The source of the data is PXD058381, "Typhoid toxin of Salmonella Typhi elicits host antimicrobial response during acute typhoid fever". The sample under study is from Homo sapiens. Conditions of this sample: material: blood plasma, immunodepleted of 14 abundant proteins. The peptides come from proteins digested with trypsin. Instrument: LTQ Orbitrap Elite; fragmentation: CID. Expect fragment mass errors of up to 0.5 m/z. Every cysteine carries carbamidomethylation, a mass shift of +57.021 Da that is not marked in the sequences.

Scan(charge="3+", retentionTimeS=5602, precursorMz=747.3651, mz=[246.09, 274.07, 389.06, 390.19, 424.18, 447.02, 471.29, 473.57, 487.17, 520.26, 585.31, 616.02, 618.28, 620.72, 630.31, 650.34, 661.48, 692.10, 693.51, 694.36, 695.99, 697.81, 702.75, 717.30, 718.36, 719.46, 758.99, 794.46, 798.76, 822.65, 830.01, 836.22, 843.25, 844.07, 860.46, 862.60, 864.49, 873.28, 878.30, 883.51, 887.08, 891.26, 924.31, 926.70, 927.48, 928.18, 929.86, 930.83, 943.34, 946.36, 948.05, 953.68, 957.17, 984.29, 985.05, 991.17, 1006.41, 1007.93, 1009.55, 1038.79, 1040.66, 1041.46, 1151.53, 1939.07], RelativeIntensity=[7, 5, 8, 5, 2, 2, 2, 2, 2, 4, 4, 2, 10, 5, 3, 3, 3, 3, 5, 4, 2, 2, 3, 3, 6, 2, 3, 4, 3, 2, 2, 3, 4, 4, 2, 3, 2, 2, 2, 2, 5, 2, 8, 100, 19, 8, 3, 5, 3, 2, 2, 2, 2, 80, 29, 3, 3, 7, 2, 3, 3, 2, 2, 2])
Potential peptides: {"CLDPCVISQEIMEKYNIK": "very likely, 90%"}
Modified residues: only the fixed ones | Elemental formula: C96H158N24O31S3 | Mass error: +2.1 ppm | Share of listed intensity explained: 52% | Bond coverage: 6 of 17 | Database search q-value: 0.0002 | Protein's organism: Homo sapiens | Measured neutral mass: 2239.073 Da
Fragment annotation: {"a2": 246.09, "b2": 274.07, "b3": 389.06, "y15^3+ or a5": 618.28, "y11^2+": 692.10, "a6": 717.30, "y6": 794.46, "y15^2+": 926.70, "y16^2+": 984.29, "b16^2+": 991.17, "y17^2+": 1040.66}